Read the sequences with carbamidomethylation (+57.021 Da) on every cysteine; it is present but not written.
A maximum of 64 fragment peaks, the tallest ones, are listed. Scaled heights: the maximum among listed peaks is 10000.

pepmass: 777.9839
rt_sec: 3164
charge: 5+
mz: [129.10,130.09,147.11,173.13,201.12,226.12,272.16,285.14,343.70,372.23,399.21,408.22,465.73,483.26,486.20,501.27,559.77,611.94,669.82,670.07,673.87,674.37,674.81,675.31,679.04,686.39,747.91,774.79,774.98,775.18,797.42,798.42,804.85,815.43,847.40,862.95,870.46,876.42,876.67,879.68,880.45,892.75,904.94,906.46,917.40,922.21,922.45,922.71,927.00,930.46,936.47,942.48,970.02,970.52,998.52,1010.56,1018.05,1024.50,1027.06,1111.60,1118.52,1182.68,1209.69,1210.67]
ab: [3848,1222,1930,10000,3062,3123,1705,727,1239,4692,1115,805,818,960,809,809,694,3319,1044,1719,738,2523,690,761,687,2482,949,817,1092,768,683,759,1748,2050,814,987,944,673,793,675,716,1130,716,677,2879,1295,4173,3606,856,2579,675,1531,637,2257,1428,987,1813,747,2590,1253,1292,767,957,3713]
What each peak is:
| m/z | ion |
|---|---|
| 147.11 | y1 |
| 372.23 | y3 |
| 501.27 | y4 |
| 686.39 | y6 |
| 343.70 | y6++ |
| 815.43 | y7 |
| 408.22 | y7++ |
| 930.46 | y8 |
| 465.73 | y8++ |
| 1118.52 | y10 |
| 559.77 | y10++ |
| 674.81 | y12++ |
| 804.85 | y14++ |
| 917.40 | y16++ |
| 611.94 | y16+++ |
| 892.75 | y23+++ |
| 201.12 | b2 |
| 272.16 | b3 |
| 998.52 | b9 |
| 1111.60 | b10 |
| 1210.67 | b11 |
| 674.37 | b12++ |
| 747.91 | b13++ |
| 798.42 | b14++ |
| 862.95 | b15++ |
| 906.46 | b16++ |
| 970.52 | b17++ |
| 1027.06 | b18++ |
| 880.45 | b23+++ |
| 942.48 | b25+++ |
| 1024.50 | b27+++ |
| 129.10 | y1-H2O |
| 130.09 | y1-NH3 |
| 483.26 | y4-H2O |
| 797.42 | y7-H2O |
| 399.21 | y7-H2O++ |
| 1018.05 | b18-H2O++ |
| 173.13 | a2 |
| 1182.68 | a11 |
| 226.12 | internal PQ |
| 285.14 | internal HF |
| 486.20 | internal PQME |
| 675.31 | y12++ iso1 |
Call: SIAIMRPNN[+0.9840]LVHFTESKLPQMETEGMDEGKEPQK (uncertain, 55%); else SIAIMRPN[+0.9840]NLVHFTESKLPQMETEGMDEGKEPQK (uncertain, 40%)
Same sequence; the site is what is uncertain.
Neutral mass: 3884.883 Da

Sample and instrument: Protein cleavage by trypsin. Instrument and fragmentation method: Orbitrap Exploris 480, HCD.